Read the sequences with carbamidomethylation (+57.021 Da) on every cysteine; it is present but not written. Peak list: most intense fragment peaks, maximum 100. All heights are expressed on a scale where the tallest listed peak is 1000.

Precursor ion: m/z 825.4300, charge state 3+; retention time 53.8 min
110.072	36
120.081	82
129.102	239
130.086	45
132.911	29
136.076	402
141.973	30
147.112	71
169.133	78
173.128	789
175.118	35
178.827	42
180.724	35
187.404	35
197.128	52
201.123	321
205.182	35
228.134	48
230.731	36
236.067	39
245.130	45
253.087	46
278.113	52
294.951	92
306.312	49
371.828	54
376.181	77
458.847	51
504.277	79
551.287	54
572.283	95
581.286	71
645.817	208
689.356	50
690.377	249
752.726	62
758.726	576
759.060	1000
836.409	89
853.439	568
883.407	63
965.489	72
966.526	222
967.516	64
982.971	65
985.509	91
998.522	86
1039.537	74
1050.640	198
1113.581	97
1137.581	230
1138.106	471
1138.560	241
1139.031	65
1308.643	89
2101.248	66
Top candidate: SIPVNEKDTLTYFIYSVKNDK (prob. 99%)
Modified residues: none
Calculated monoisotopic mass: 2473.2741 Da
Precursor mass error: -2.4 ppm
Matched intensity: 63%
Precursor neutral mass: 2473.268 Da
Fragment annotation: 147.112: y1 | 376.181: y3 | 504.277: y4 | 690.377: y6 | 853.439: y7 | 966.526: y8 | 689.356: y11^2 | 1137.581: y19^2 | 758.726: y19^3 | 201.123: b2 | 129.102: y1-H2O | 130.086: y1-NH3 | 836.409: y7-NH3 | 173.128: a2 | 169.133: internal-PV-CO | 197.128: internal-PV | 120.081: immonium F | 136.076: immonium Y | 759.060: y19^3 13C

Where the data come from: The specimen is from Homo sapiens. For digestion, trypsin was used. Fragmentation was done with HCD.